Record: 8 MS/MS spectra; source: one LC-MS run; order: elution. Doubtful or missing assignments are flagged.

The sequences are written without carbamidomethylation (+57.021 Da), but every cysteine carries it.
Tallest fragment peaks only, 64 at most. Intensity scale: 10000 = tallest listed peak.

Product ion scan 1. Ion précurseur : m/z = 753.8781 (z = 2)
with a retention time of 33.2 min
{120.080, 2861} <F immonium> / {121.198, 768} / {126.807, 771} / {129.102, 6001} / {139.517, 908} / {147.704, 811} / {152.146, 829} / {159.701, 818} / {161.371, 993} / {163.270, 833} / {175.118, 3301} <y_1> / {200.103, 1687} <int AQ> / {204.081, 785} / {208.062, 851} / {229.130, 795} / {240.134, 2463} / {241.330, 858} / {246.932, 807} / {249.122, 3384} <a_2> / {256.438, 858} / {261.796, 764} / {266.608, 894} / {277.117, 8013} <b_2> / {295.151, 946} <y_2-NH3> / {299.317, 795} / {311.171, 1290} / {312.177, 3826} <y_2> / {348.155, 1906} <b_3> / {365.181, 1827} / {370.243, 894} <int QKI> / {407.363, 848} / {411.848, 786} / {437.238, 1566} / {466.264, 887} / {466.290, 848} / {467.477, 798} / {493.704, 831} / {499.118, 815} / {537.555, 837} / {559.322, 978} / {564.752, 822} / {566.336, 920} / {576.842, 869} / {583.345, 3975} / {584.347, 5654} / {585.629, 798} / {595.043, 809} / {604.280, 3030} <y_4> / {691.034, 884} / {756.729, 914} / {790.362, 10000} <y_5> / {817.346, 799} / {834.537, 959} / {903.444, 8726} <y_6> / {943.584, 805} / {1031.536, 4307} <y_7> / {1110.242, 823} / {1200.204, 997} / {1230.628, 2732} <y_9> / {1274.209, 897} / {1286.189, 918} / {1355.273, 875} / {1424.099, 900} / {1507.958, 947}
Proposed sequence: FEAQKIWYEHR, very high
PTMs: none; Elemental formula: C71H99N19O18; Matched intensity: 48%; Order taken from the database: F1-E2, Y8-E9

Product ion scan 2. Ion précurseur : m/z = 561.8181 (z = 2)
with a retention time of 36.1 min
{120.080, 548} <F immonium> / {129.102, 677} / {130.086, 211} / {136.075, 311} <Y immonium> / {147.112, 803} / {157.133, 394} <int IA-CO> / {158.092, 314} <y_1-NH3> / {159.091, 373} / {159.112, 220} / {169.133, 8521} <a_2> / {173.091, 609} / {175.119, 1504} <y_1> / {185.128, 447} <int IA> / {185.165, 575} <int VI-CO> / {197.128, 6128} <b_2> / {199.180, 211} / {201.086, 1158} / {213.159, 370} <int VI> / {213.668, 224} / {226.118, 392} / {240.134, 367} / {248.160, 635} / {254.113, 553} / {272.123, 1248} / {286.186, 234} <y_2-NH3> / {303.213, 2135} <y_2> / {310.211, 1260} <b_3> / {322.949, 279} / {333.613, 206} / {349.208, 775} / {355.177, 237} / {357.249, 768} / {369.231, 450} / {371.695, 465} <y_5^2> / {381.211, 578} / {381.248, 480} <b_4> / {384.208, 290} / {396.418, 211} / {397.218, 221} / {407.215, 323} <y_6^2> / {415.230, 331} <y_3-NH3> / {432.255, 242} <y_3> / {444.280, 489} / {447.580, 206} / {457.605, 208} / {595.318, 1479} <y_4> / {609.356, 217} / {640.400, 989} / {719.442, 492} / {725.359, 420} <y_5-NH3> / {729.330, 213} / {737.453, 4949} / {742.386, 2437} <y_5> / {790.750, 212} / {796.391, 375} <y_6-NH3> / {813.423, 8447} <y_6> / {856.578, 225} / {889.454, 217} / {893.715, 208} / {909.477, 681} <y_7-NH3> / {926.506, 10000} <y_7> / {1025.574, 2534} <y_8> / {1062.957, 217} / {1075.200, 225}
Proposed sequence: PVIAFYEKR, very high
PTMs: none; Elemental formula: C54H83N13O13; Matched intensity: 71%; Order taken from the database: none

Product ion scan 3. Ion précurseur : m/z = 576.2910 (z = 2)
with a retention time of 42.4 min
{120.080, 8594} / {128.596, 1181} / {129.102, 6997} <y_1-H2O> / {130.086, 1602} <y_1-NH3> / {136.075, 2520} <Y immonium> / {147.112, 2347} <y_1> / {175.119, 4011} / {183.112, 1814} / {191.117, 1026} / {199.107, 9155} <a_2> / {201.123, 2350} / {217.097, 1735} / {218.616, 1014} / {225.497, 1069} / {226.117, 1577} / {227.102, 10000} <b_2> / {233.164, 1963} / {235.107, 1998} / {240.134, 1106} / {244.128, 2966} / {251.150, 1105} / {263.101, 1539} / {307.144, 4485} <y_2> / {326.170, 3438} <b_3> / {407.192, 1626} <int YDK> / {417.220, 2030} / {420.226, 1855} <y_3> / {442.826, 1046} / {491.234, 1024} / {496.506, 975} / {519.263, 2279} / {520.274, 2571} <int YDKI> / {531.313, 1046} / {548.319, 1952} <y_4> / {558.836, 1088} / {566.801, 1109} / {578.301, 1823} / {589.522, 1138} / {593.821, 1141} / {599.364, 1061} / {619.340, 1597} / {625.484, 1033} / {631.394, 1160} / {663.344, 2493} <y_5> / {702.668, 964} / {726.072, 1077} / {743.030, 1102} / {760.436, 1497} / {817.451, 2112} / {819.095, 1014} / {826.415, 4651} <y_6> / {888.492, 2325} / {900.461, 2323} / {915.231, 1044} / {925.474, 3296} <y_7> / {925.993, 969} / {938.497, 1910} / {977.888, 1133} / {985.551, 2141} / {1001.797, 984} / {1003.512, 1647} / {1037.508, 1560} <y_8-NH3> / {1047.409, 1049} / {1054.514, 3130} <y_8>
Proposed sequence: PEVYDKICK, very high
PTMs: only the fixed ones; Elemental formula: C51H82N12O16S; Matched intensity: 45%; Order taken from the database: none

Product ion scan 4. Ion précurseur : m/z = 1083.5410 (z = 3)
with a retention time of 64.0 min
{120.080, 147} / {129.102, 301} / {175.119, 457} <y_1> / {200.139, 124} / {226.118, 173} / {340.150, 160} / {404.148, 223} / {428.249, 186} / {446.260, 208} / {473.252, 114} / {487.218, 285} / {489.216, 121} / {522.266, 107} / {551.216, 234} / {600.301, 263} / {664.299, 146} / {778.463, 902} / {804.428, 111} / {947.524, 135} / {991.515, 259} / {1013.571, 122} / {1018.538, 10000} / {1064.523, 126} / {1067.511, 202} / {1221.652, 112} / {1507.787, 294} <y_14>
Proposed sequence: (ac)-SEEQLAKGNKSILDADPEAQALLEISGHSR, low

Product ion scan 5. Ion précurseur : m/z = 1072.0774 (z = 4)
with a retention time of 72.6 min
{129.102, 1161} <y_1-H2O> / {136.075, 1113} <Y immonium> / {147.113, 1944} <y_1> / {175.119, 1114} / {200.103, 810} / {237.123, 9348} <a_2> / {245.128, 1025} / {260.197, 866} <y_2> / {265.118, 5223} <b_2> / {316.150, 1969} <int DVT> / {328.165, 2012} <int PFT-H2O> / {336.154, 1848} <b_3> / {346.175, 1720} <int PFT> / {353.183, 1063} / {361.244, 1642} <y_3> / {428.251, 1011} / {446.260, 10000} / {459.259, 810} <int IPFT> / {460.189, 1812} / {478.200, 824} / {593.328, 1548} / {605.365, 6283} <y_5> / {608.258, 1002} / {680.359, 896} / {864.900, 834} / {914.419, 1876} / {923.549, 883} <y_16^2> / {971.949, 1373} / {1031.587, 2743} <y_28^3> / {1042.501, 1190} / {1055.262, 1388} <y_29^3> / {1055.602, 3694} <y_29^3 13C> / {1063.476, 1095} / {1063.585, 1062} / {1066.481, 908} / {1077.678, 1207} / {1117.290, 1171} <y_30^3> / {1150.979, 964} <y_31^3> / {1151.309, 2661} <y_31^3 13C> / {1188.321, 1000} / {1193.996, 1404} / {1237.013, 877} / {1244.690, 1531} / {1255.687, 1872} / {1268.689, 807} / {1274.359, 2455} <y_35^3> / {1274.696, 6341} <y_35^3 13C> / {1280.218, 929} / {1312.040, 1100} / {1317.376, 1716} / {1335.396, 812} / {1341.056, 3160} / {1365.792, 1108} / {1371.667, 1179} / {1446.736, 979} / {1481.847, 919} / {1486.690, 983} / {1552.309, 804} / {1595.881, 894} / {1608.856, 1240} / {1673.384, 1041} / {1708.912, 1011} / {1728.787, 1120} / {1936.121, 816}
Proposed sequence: TYAQGGQQTWAPERPLVGVNGLDVTSLRPFDLVIPFTIK selected as M+1, high
PTMs: none; Elemental formula: C197H307N51O56; Matched intensity: 50%; Order taken from the database: T1-Y2, G5-Q8, P12-D23, V24-I34, P35-F36

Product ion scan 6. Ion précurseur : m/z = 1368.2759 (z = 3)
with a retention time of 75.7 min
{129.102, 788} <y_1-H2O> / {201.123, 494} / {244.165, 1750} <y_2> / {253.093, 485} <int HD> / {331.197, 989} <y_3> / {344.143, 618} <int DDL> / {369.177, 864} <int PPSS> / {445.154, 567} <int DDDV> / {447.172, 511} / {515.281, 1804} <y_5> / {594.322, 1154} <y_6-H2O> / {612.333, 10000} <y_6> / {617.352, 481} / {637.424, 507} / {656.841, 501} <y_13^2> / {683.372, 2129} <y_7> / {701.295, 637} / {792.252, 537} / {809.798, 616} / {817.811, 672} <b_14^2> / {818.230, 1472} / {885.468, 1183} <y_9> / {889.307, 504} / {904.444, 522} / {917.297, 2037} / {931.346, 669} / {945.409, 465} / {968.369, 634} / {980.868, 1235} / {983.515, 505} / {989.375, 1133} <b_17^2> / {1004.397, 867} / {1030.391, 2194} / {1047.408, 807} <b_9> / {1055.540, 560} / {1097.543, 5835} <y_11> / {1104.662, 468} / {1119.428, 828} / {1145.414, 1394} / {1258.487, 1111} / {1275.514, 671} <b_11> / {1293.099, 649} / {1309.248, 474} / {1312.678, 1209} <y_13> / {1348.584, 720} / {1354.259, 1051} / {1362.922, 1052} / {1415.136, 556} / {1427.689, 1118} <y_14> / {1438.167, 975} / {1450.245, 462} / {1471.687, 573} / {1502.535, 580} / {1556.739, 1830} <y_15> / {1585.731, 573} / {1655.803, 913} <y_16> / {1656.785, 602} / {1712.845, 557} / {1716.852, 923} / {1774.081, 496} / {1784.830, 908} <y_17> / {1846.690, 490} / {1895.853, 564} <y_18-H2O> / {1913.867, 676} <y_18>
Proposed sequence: (carb)-HDGHDDDVIDIEDDLDDVIEEVEDSKPDTTAPPSSPK, high
PTMs: carbamylation on the N-terminus; Elemental formula: C170H260N44O74; Matched intensity: 57%; Order taken from the database: H1-I9, D10-I11, E12-D14, L15-D17, V18-I19, S25-K26, P27-D28, P33-S34, P36-K37

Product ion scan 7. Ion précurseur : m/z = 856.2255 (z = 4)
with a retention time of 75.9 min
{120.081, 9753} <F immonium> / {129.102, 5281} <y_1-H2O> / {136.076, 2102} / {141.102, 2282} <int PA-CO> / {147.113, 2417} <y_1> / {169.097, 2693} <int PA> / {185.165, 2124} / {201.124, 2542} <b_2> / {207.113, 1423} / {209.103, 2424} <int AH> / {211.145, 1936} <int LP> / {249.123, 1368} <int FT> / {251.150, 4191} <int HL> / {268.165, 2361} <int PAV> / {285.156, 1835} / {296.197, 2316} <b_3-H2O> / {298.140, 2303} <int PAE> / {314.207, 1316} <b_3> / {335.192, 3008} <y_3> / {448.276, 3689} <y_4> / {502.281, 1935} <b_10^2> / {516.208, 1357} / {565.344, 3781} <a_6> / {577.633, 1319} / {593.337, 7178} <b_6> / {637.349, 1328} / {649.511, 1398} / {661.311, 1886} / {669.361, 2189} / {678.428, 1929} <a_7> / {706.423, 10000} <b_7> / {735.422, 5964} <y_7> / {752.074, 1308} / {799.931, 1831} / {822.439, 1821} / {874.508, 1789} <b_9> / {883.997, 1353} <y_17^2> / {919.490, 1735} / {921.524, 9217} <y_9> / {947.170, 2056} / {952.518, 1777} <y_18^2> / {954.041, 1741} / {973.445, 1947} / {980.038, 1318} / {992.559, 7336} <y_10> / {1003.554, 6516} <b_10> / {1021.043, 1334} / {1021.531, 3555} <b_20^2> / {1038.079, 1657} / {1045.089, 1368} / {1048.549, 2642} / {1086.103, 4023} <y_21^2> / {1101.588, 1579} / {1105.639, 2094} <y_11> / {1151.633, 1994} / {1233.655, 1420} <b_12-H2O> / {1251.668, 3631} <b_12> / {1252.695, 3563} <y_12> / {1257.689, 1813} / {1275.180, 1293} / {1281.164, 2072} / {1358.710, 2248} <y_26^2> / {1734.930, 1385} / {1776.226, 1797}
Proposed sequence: VTLAAHLPAEFTPAVHASLDKFLASVSTVLTSK, very high
PTMs: none; Elemental formula: C157H253N39O46; Matched intensity: 72%; Order taken from the database: V1-T2, A4-H6, P8-A9, F11-T12, P13-V15, A17-D20, S25-V26, S27-V29, T31-S32

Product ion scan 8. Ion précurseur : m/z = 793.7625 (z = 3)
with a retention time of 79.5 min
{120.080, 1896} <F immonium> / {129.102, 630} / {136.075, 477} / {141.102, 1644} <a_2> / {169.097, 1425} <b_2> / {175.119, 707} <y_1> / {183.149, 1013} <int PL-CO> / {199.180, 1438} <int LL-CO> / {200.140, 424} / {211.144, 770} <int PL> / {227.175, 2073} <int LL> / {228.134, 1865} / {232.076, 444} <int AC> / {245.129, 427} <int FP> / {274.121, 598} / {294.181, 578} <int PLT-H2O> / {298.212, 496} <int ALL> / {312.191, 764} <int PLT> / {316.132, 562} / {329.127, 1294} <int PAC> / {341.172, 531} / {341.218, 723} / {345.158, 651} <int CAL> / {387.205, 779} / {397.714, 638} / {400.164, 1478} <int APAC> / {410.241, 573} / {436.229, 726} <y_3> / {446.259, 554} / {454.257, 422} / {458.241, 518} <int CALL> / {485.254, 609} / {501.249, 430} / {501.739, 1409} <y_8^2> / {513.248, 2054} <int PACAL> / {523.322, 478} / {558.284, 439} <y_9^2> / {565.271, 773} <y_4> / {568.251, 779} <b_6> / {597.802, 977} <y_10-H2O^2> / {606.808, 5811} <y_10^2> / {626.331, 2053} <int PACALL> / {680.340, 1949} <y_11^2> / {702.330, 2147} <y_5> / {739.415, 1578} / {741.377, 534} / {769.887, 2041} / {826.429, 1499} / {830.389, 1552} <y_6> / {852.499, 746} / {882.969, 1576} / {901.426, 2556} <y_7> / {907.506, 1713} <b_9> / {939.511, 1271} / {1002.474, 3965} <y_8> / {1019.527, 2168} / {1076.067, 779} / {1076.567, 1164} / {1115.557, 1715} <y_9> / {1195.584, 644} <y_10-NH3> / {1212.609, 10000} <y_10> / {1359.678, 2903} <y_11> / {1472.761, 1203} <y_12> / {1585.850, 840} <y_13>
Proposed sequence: PAPACALLLLFPLTAQHENFR, very high
PTMs: only the fixed ones; Elemental formula: C110H171N29O28S; Matched intensity: 73%; Order taken from the database: P1-A2, P3-A6, N19-F20

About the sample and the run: The sample is from Homo sapiens. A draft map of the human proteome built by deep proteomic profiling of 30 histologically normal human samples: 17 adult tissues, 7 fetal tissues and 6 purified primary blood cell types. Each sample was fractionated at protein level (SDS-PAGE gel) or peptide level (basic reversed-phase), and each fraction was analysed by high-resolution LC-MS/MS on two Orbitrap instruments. The sample: clinical group: histologically normal; time: fetal; material: testis; extract: basic reversed-phase peptide fractionation; method: basic reversed-phase fractionation, LTQ Orbitrap Elite; fraction: 03. Precursor fragmentation: HCD.